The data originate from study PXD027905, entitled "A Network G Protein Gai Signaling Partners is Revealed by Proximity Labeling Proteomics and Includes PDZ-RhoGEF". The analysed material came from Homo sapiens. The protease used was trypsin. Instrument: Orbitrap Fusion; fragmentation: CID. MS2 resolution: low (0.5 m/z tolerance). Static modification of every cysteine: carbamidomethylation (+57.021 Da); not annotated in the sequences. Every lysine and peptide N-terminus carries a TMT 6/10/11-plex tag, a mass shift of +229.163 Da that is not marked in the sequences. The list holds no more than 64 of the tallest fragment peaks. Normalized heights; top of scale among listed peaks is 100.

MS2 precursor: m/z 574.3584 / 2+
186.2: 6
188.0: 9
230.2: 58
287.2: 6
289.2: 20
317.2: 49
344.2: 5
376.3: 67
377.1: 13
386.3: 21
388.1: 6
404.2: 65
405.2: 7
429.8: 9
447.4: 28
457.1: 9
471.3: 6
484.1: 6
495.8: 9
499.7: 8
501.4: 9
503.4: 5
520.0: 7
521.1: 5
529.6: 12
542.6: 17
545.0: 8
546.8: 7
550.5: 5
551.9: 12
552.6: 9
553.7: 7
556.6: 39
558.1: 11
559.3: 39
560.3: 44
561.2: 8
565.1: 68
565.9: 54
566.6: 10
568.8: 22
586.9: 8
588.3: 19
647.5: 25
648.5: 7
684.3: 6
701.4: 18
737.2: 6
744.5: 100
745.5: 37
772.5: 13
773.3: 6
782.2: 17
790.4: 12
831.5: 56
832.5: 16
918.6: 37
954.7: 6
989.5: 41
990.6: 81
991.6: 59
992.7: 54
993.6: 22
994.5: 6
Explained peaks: {"289.2": "a1", "317.2": "b1", "376.3": "y1 or a2", "386.3": "b2-18", "404.2": "b2", "405.2": "b2 isotope", "447.4": "y2", "501.4": "b3", "560.3": "y3", "561.2": "y3 isotope", "565.1": "parent-18^2", "588.3": "b4", "647.5": "y4", "648.5": "y4 isotope", "701.4": "b5", "744.5": "y5", "745.5": "y5 isotope", "772.5": "b6", "773.3": "b6 isotope", "831.5": "y6", "832.5": "y6 isotope"}
Rank 1: SSPSLAK
Conf.: 0.99
Mods: only the fixed ones | Chemical formula: C45[13C]8H92N10[15N]2O15 | Precursor error: +0.7 ppm | Explained intensity: 47% | Cleavages seen: 6 of 6 | Precursor neutral mass: 1146.702 Da